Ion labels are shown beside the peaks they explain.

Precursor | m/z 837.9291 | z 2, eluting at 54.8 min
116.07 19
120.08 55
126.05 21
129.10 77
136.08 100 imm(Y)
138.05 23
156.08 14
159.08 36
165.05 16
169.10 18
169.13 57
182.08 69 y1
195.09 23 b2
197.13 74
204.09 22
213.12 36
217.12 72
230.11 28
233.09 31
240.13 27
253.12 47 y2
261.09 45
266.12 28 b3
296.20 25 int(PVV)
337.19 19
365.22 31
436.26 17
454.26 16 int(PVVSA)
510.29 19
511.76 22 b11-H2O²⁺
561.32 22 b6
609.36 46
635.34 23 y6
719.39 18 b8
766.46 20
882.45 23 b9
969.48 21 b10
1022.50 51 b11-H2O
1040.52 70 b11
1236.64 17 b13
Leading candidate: GHAPVVSAYSAPVVSAY
Confidence: firm, 99%
Lower-ranked matches: none
Explained intensity: 41%
Stretches of unproven order: G1-H2, P4-V6, S7-A8, P12-V13, V14-S15

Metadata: The biological source of the sample is Hermetia illucens. Sample details: material: whole larvae; time: fifth-instar larvae, 24 h after challenge; treatment: untreated control; extract: 8 M urea lysate, ultrafiltration filtrate (peptides). The peptides were analyzed without enzymatic digestion. Acquisition details: instrument Q Exactive HF-X, fragmentation HCD.